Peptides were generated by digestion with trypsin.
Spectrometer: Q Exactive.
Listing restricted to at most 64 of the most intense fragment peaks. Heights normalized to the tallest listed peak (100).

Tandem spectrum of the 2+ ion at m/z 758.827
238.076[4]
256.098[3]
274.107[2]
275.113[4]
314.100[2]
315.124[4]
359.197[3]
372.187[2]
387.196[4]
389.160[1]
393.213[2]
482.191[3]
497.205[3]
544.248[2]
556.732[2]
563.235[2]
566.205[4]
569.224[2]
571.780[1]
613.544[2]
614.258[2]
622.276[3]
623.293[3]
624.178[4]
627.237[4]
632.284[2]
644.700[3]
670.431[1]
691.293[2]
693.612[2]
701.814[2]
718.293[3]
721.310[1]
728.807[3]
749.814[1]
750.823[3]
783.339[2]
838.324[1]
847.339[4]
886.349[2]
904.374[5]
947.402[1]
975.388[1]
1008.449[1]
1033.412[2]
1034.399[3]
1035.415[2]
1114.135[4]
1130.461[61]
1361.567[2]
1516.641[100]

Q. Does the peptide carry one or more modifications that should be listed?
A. No reportable modification.

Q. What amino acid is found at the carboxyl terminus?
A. Histidine, H.

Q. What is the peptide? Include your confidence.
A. DGTLPEGESSGHGHH
Assignment confidence: confident

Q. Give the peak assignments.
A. 544.248 y5; 718.293 y7; 847.339 y8; 904.374 y9; 1033.412 y10; 1130.461 y11; 622.276 y12^2; 274.107 b3; 1361.567 b14; 886.349 y9-H2O; 556.732 y11-H2O^2; 749.814 prec-H2O^2; 1516.641 prec

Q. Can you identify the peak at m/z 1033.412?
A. The ion y10 accounts for m/z 1033.412: the last 10 residues (EGESSGHGHH), charge 1+.

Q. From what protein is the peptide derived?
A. Uncharacterized protein (CHLRE_17g725400v5, A8J6N0), residues 110 to 124.